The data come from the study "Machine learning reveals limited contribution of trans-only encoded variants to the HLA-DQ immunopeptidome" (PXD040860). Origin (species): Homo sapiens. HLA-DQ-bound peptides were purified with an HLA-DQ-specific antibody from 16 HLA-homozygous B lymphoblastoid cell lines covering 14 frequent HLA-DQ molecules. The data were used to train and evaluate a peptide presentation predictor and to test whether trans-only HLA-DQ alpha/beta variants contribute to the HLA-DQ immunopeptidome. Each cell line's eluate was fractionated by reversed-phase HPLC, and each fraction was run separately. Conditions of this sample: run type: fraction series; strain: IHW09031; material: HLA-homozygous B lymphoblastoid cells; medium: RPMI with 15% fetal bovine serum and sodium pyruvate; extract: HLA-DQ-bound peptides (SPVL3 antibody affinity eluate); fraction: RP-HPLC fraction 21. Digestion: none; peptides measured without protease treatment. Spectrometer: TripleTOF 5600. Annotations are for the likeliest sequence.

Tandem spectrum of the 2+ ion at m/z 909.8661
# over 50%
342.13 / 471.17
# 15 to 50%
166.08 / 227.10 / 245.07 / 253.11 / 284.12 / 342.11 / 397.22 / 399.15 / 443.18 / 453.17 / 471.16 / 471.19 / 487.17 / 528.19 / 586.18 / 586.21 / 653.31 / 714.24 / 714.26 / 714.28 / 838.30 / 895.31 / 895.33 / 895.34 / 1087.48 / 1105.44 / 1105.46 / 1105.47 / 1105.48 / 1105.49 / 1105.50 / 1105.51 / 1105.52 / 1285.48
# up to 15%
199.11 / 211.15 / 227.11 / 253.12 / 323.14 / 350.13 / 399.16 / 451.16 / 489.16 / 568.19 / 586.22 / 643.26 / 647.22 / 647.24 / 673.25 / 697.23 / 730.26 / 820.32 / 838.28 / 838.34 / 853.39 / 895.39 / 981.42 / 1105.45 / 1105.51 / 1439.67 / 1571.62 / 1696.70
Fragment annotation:
y1: 166.08
y2: 253.11
y7: 838.30
y8: 895.33
y10: 1105.47
b6: 714.26
b9: 981.42
y3-H2O: 350.13
b3-H2O: 323.14
b4-NH3: 453.17
b5-NH3: 568.19
b6-NH3: 697.23
internal-GPE: 284.12
internal-PED: 342.13
internal-GPED: 399.15
internal-PEDE: 471.17
Putative peptide: ENPEDEPLGPEDEDSF (high, 90%)
Mods: none
Chemical formula: C76H107N17O35
Monoisotopic mass: 1817.7115 Da
Mass error: +3.4 ppm
Matched intensity: 34%
Bond coverage: 5 of 15
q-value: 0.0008
Protein match: B-lymphocyte antigen CD19 (CD19, P15391)
Protein positions: 440-455
Species: Homo sapiens
Residues the ladder does not order: E1-E6, P7-L8, P10-D14